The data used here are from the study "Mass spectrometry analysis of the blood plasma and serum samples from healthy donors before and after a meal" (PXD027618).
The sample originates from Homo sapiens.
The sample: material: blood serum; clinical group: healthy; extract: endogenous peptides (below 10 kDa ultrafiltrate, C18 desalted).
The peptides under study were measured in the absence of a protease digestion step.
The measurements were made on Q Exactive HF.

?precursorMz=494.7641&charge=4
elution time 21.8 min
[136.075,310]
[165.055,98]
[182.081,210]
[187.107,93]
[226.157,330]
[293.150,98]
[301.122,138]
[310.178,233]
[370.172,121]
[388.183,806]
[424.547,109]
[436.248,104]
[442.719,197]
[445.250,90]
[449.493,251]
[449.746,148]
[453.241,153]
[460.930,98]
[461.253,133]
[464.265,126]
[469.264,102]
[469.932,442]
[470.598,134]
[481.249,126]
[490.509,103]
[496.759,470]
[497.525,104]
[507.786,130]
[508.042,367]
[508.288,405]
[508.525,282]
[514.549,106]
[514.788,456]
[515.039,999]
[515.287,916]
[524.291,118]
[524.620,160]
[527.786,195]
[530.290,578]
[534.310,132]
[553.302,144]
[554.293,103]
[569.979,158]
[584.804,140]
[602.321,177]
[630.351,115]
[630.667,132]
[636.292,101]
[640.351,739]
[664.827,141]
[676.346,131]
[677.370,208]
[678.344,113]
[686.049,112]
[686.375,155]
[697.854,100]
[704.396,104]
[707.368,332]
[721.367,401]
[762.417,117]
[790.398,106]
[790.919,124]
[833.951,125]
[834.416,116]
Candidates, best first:
#1 SGKDPDRFRPDGLPKKY (confidence 99%)
PTMs: none
Theoretical neutral mass: 1975.0276 Da
Precursor error: -0.1 ppm
Share of listed intensity explained: 26%
Bond coverage: 8 of 16
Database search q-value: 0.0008
Organism: Homo sapiens
Measured neutral mass: 1975.027 Da
Order taken from the database: G2-D4, P5-R9, P10-D11, P14-K15
Fragment matches: 136.075 (immonium Y), 182.081 (y1), 293.150 (y2-NH3), 310.178 (y2), 370.172 (b4-H2O), 388.183 (b4), 424.547 (b11 3+), 481.249 (b13 3+), 490.509 (prec-NH3 4+), 530.290 (b9 2+), 602.321 (y10-NH3 2+), 630.351 (y16 3+), 636.292 (b11 2+), 664.827 (b12 2+), 721.367 (b13 2+), 833.951 (b15 2+)